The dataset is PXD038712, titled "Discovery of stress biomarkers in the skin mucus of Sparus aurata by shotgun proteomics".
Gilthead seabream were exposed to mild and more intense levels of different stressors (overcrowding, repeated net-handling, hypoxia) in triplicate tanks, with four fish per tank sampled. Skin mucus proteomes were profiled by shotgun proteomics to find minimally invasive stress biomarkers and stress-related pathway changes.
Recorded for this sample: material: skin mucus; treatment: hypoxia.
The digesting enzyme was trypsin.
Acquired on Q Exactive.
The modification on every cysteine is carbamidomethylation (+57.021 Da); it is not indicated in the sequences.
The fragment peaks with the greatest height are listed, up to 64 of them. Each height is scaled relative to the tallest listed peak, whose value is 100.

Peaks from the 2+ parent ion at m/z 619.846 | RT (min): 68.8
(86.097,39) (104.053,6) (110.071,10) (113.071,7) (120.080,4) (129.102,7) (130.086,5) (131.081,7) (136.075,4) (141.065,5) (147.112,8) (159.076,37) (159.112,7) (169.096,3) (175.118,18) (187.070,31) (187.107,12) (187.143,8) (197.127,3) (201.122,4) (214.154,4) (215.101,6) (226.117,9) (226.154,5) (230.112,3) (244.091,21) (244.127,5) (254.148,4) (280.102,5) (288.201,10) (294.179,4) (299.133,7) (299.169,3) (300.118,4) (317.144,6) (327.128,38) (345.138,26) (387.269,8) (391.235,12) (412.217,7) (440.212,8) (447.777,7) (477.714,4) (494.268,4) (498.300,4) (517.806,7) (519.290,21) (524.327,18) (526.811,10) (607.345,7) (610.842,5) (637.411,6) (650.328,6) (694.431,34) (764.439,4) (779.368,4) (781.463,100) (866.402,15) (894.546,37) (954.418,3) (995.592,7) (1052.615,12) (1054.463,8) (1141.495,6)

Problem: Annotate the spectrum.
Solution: 86.097: immonium L/I, 110.071: immonium H, 159.076: a2, 175.118: y1, 187.070: b2, 201.122: int IS, 230.112: int AGT, 244.091: b3, 288.201: y2, 317.144: a4, 327.128: b4-H2O, 345.138: b4, 387.269: y3, 391.235: y7(2+), 440.212: b5-H2O, 447.777: y8(2+), 498.300: y9(2+), 517.806: y10-H2O(2+), 524.327: y4, 526.811: y10(2+), 610.842: p-H2O(2+), 637.411: y5, 694.431: y6, 764.439: y7-NH3, 781.463: y7, 894.546: y8, 995.592: y9, 1052.615: y10

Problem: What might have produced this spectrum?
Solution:
- DAGTISGLHVLR	99%
Further peaks fit a co-eluting peptide: VSGMSEMPGAFK, 2+, precursor 620.79. Ions: 147.112: y1, 187.107: b2, 244.127: b3, 294.179: y2, 519.290: y5, 650.328: y6, 779.368: y7, 866.402: y8, 1054.463: y10, 1141.495: y11